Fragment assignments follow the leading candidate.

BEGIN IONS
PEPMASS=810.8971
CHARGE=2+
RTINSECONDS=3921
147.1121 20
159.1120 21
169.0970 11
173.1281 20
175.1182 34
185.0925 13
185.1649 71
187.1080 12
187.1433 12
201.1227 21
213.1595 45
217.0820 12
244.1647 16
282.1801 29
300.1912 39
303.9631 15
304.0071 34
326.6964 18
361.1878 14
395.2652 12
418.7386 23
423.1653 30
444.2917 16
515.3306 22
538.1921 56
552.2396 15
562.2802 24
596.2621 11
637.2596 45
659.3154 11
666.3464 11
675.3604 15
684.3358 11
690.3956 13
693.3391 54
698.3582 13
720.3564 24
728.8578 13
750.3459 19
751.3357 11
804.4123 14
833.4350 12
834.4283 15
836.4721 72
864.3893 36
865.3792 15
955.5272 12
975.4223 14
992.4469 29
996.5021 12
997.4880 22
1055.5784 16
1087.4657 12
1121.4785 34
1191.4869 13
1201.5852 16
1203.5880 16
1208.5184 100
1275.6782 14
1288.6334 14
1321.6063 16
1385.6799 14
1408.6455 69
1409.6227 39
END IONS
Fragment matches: nothing assigned
Likeliest peptide: none found
Precursor neutral mass: 1619.780 Da

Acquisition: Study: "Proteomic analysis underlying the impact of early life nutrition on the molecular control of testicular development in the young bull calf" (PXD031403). The sample was prepared from Bos taurus. Conditions of this sample: material: testes parenchyma. For digestion, trypsin was used. Fragmentation was carried out by HCD, with Q Exactive as the instrument.